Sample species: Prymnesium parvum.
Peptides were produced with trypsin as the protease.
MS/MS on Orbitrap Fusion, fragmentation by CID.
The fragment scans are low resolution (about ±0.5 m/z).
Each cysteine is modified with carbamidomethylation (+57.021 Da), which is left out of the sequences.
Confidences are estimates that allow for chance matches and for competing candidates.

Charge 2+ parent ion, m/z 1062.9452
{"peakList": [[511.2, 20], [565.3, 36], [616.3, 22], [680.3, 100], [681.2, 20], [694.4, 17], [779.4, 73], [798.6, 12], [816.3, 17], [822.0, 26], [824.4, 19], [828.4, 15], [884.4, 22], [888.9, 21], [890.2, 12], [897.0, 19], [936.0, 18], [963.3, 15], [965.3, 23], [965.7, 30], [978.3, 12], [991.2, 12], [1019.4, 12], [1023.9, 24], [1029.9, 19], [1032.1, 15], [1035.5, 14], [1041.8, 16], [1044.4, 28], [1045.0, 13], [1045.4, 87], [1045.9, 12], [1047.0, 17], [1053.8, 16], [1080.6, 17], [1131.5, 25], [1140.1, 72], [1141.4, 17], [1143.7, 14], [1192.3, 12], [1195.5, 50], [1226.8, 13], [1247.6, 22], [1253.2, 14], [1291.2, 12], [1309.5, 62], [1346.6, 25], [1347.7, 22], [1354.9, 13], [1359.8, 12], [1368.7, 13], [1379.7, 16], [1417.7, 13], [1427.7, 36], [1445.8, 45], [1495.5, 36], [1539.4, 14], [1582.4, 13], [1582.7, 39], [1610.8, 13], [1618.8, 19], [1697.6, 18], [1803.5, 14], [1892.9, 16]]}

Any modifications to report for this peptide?
Yes. Reportable: oxidation on M15.

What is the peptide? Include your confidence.
SLNLDSWNDDWVDNM(ox)ER - 0.99

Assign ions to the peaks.
565.3: y4 | 680.3: y5 | 681.2: y5 isotope | 779.4: y6 | 816.3: b7 | 897.0: y14-H2O 2+ | 1019.4: y16 2+ | 1045.4: b9 | 1053.8: prec-H2O 2+ | 1080.6: y8 | 1195.5: y9 | 1309.5: y10 | 1346.6: b11 | 1347.7: b11 isotope | 1427.7: b12-H2O | 1445.8: b12 | 1495.5: y11 | 1582.7: y12 | 1697.6: y13

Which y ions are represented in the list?
y4, y5, y6, y8, y9, y10, y11, y12, y13 and y16.

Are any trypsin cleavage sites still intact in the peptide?
None present.

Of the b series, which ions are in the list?
b7, b9, b11 and b12.

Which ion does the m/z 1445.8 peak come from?
m/z 1445.8 is assigned as b12, that is, the first 12 residues (SLNLDSWNDDWV), charge 1+.